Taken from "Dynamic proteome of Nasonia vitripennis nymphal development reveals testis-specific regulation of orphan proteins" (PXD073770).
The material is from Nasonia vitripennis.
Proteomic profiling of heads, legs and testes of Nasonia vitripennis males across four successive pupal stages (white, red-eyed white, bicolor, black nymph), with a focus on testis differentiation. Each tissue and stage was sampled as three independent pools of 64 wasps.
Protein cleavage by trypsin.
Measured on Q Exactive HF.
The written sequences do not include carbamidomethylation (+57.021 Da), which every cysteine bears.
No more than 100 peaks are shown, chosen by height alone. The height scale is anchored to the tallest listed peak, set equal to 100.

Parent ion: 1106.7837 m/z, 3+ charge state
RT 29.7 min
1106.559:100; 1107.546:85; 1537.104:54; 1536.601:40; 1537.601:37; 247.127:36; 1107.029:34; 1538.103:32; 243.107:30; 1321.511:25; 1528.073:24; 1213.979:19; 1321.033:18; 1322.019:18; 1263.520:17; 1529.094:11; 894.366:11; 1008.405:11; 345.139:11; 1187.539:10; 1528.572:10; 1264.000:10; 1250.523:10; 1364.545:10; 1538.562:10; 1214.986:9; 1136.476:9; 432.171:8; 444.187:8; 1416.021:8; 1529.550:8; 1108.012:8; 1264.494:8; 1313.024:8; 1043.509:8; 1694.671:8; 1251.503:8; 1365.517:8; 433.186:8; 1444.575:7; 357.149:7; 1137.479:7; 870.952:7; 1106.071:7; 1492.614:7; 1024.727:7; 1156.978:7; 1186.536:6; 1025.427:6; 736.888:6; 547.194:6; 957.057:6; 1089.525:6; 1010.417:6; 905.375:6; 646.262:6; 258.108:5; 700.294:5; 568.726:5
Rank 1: NQNSQQGHNQNNQSDNEDKMDVDSSAADVE
Confidence in the match: 99%
Lower-ranked matches: -
Mods: none
Chemical formula: C126H196N44O60S
Intensity explained: 48%
Bond coverage: 16 of 29
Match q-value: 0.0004
What each peak is: 247.127 (y2), 433.186 (y4), 243.107 (b2), 357.149 (b3), 444.187 (b4), 700.294 (b6), 894.366 (b8), 1008.405 (b9), 1136.476 (b10), 1250.523 (b11), 1364.545 (b12), 1492.614 (b13), 1694.671 (b15), 1213.979 (b21^2), 1263.520 (b22^2), 1321.033 (b23^2), 1536.601 (b28^2), 1365.517 (y25-NH3^2), 1528.073 (b28-NH3^2), 258.108 (internal AAD), 345.139 (internal SAAD), 1137.479 (b10+i), 1528.572 (b28-NH3^2+i), 1537.104 (b28^2+i), 1537.601 (b28^2+2i), 1538.103 (b28^2+3i)